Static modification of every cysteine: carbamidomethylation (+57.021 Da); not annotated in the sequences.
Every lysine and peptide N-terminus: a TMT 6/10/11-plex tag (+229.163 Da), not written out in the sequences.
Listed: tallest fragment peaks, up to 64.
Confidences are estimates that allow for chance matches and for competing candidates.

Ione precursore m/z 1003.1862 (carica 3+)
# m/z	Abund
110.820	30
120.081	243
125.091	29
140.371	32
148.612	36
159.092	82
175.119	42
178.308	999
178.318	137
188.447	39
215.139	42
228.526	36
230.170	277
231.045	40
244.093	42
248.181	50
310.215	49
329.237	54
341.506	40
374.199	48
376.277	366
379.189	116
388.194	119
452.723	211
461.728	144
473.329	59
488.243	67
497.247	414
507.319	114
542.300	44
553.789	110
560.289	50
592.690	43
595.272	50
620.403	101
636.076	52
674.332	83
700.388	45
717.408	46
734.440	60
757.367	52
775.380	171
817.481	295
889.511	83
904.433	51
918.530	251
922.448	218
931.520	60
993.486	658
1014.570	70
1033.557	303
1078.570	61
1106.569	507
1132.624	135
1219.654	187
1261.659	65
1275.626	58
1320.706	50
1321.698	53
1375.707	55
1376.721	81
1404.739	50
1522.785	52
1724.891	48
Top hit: DSQNTFALLTTFNEVDM(ox)TNLMK (0.90)
Calculated mass: 3006.5084 Da | Precursor mass error: +9.4 ppm | Backbone bonds with an ion: 12 of 21 | Neutral mass: 3006.537 Da | Residues whose order the peaks leave open: D1-Q3, T11-T18
Annotation:
120.081  immonium F
230.170  cleaved tag
376.277  y1
507.319  y2
560.289  b3
620.403  y3
674.332  b4
734.440  y4
757.367  b5-H2O
775.380  b5
817.481  y5-H2O
904.433  b6-H2O
918.530  y6-CH4SO
922.448  b6
993.486  b7
1033.557  y7-CH4SO
1078.570  a8
1106.569  b8
1132.624  y8-CH4SO
1219.654  b9
1320.706  b10
1321.698  b10 M+1
1375.707  y10-CH4SO
1376.721  y10-CH4SO M+1
1522.785  y11-CH4SO

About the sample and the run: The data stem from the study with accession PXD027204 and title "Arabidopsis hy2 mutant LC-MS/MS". The biological source of the sample is Arabidopsis thaliana. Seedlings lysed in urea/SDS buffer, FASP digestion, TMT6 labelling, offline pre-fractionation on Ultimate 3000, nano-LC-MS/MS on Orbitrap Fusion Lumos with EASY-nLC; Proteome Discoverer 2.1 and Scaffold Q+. Conditions of this sample: strain: Col-4; material: seedlings; genotype: wild type; medium: half-strength Murashige and Skoog, 1% sucrose, agar; fraction: 5. The enzyme used for digestion was trypsin. Spectra were recorded on Orbitrap Fusion Lumos using HCD fragmentation.